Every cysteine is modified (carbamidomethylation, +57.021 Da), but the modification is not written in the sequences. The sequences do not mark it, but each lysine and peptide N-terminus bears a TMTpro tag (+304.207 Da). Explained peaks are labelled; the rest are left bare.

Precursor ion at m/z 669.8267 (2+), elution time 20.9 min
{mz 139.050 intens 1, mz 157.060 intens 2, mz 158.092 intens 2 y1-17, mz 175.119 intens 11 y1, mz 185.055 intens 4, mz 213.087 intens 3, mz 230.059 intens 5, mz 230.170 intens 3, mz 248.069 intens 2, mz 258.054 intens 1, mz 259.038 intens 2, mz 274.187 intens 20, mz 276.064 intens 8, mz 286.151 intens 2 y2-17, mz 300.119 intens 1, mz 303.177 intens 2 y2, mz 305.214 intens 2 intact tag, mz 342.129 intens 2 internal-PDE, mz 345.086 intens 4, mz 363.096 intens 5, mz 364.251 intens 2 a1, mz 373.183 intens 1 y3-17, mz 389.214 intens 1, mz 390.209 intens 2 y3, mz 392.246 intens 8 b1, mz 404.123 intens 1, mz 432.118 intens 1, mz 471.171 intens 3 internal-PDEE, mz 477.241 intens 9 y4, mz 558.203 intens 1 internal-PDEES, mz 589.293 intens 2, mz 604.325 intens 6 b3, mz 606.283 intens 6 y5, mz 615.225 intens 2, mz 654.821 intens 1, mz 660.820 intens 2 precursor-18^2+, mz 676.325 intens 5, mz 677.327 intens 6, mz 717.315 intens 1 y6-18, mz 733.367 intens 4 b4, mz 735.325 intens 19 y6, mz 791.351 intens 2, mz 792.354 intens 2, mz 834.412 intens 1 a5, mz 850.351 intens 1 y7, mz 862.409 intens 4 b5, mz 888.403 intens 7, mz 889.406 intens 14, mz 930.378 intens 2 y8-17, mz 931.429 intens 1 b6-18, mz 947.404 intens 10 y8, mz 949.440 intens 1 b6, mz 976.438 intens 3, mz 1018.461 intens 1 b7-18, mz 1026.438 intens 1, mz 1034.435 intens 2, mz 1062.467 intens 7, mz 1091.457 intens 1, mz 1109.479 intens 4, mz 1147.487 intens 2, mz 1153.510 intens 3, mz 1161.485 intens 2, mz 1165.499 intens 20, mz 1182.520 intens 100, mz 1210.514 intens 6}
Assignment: SPDEESSQR, probability 99%
PTMs: only the fixed ones
Precursor error: +0.4 ppm
Matched intensity: 30%
Protein match: Phosphofurin acidic cluster sorting protein 2 (Pacs2, Q3V3Q7)
Observed mass: 1337.639 Da

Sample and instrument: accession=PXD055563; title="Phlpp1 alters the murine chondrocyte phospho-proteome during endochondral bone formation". organism=Mus musculus. Sample conditions: material: chondrocytes; extract: total protein (unenriched); fraction: 03. Enzyme used for proteolysis: trypsin. Data acquired on Orbitrap Fusion Lumos.